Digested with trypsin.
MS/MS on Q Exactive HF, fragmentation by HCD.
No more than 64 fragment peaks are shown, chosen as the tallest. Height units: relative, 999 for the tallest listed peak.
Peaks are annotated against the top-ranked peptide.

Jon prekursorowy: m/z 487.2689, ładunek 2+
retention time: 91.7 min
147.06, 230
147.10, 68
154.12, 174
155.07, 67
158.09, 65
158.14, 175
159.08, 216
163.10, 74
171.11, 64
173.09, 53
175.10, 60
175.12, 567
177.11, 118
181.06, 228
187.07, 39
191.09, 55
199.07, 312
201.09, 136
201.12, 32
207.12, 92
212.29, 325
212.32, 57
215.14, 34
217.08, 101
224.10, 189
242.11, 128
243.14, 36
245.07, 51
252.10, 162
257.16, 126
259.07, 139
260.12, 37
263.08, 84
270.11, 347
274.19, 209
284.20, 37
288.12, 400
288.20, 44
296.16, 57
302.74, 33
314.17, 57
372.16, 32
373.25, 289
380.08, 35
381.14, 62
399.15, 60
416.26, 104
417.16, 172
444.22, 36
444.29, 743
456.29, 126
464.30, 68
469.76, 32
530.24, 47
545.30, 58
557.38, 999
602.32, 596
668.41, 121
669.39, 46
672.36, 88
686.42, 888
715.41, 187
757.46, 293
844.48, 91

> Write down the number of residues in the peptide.
Peptide length = 9 residues.

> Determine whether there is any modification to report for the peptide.
Yes. To be listed: acetylation on the N-terminus.

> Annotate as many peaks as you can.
{"y1 +R": 175.12, "y2 +V": 274.19, "y3 +V": 373.25, "y4 +A": 444.29, "y5 +L": 557.38, "y6 +E": 686.42, "y7 +A": 757.46, "y8 +S": 844.48, "b2 +[Acetyl]-SS": 217.08, "b3 +A": 288.12, "b4 +E": 417.16, "b5 +L": 530.24, "y1-NH3": 158.09, "y2-NH3": 257.16, "y6-H2O": 668.41, "y6-NH3": 669.39, "b2-H2O": 199.07, "b3-H2O": 270.11, "b4-H2O": 399.15, "a3": 260.12, "internal SA": 159.08, "internal AV": 171.11, "internal AE-CO": 173.09, "internal AE": 201.09, "internal EL-CO": 215.14, "internal EL": 243.14, "internal LAV": 284.20, "internal AEL-H2O": 296.16, "internal AEL": 314.17}

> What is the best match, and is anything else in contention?
[Acetyl]-SSAELAVVR
Match probability: 0.99
Runners-up: none found